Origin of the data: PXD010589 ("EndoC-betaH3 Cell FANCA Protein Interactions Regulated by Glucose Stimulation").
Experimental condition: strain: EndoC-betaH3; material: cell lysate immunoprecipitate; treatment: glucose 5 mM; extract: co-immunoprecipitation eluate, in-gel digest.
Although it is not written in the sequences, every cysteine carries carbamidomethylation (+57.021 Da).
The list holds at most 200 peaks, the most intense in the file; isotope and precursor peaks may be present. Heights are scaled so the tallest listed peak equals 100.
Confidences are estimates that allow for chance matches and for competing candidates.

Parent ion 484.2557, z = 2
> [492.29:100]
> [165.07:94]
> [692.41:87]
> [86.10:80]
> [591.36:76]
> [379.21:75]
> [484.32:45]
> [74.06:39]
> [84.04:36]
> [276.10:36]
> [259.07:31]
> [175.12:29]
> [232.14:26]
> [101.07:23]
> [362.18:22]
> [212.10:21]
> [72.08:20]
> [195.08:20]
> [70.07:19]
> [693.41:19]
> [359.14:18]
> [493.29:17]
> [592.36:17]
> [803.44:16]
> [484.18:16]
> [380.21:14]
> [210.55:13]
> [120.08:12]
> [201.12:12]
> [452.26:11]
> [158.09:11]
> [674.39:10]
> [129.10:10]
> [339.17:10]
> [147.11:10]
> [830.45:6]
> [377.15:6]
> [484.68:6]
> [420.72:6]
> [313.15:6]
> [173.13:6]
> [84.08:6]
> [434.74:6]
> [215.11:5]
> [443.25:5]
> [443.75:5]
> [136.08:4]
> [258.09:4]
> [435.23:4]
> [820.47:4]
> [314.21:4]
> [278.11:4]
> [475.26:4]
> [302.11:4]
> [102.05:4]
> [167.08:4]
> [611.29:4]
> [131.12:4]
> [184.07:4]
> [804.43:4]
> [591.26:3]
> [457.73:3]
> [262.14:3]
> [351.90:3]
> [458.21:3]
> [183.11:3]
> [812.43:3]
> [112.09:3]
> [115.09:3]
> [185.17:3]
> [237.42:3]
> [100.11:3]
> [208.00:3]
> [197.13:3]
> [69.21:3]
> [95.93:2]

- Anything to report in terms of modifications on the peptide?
  Yes, namely oxidation on M2.

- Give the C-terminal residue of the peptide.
  Arginine, written R.

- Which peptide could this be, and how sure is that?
  KM[Oxidation]EALFGR
ID confidence: almost certain
Could also be: none

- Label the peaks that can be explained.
  175.12 = y(1), 232.14 = y(2), 379.21 = y(3), 492.29 = y(4), 158.09 = y(1)-NH3, 215.11 = y(2)-NH3, 362.18 = y(3)-NH3, 458.21 = b(4)-H2O, 452.26 = parent-CH4SO++, 475.26 = parent-H2O++, 84.04 = E-H2O immonium, 84.08 = K-NH3 immonium, 86.10 = L/I immonium, 102.05 = E immonium, 112.09 = R-NH3 immonium, 120.08 = F immonium, 380.21 = y(3) iso1, 493.29 = y(4) iso1